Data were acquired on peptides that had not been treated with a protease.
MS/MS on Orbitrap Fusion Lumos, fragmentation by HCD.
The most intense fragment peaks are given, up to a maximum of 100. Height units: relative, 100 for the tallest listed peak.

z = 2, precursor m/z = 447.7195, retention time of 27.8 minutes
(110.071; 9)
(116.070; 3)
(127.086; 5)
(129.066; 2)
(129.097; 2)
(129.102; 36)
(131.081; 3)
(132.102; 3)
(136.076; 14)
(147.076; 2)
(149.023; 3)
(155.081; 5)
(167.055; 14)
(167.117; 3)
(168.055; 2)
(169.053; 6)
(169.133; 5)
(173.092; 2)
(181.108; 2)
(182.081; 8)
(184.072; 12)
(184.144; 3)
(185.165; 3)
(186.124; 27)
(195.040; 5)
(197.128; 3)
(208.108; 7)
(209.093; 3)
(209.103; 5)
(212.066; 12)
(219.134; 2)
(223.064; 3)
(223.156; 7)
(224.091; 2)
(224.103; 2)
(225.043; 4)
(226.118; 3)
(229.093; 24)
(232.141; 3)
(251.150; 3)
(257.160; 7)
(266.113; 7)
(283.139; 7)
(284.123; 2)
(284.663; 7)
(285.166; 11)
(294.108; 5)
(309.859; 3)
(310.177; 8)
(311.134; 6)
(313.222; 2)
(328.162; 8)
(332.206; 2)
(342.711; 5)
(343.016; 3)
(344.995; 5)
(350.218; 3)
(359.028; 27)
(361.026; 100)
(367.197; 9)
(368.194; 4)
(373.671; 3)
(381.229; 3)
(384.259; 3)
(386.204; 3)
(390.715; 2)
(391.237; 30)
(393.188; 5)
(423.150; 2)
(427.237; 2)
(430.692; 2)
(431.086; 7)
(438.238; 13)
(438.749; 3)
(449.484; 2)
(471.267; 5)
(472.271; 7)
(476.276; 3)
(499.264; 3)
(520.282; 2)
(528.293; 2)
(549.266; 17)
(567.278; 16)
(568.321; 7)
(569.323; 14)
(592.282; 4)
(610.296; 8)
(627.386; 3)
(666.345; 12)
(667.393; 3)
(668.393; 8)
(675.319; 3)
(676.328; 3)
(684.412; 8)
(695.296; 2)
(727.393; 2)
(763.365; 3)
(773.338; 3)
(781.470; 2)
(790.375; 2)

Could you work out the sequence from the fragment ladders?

In neutral form, the 2+ precursor at m/z 447.7195 has a mass of 893.424 Da.

The y ladder begins at 19.018 (water plus a proton) and is read from the C-terminus:
y1 182.081: +163.063 = Y
y2 310.177: +128.096 = K
y3 367.197: +57.020 = G
y4 438.238: +71.041 = A
y5 567.278: +129.040 = E
y6 666.345: +99.067 = V
What remains between the final y ion and the whole peptide (MH+)? 228.09 = possibly M + P, or N + N (order not shown)

The b-ion series, read from the N-terminus, with a start of 1.007 (one proton):
b2 229.093: +228.086 = possibly M + P, or N + N (order not shown)
b3 328.162: +99.069 = V

These steps get as far as [gap 228.086]VEAGKY, leaving the gaps open.

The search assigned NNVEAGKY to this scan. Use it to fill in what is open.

The gap of 228.086 is NN, calculated 228.086.
The whole peptide comes to 893.424 Da, against 893.424 measured.

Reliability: 99%
Fragment matches: y1 182.081, y2 310.177, y3 367.197, y4 438.238, y5 567.278, y6 666.345, b2 229.093, b3 328.162, y5-H2O 549.266, y7-NH3 763.365, b2-NH3 212.066, b3-NH3 311.134, internal AGK 257.160, internal EAGK 386.204, imm(Y) 136.076